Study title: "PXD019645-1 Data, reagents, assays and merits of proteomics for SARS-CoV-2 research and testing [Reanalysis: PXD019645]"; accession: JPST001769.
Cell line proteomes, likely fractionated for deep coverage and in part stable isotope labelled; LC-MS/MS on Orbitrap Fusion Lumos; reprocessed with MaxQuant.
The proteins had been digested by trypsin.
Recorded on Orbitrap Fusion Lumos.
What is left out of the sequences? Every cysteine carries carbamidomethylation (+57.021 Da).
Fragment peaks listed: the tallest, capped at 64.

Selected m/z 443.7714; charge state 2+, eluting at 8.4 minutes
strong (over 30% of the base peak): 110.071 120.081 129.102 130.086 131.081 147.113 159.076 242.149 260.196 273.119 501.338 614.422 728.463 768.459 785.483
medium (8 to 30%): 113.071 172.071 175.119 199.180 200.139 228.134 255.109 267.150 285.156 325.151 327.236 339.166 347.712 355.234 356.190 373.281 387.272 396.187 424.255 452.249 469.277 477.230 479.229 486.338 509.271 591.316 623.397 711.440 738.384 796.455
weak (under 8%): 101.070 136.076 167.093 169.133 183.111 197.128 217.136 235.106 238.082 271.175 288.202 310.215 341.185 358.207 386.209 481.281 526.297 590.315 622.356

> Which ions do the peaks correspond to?
| m/z | ion |
|---|---|
| 147.11 | y(1) |
| 260.20 | y(2) |
| 373.28 | y(3) |
| 501.34 | y(5) |
| 614.42 | y(6) |
| 728.46 | y(7) |
| 785.48 | y(8) |
| 159.08 | b(2) |
| 273.12 | b(3) |
| 129.10 | y(1)-H2O |
| 130.09 | y(1)-NH3 |
| 711.44 | y(7)-NH3 |
| 768.46 | y(8)-NH3 |
| 255.11 | b(3)-H2O |
| 131.08 | a(2) |
| 172.07 | internal GN |
| 200.14 | internal NL-CO |
| 228.13 | internal NL |
| 242.15 | internal LGA |
| 285.16 | internal GNL |
| 355.23 | internal LGAL |
| 356.19 | internal NLGA |

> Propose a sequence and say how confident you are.
  TGNLGALIK (very strong, 99%)

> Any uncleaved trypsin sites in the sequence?
Zero missed sites.

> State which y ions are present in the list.
y1, y2, y3, y5, y6, y7 and y8.

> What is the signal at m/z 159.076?
m/z 159.076 is labelled b(2), which refers to the first 2 residues (TG), charge 1+.

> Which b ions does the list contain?
b2 and b3.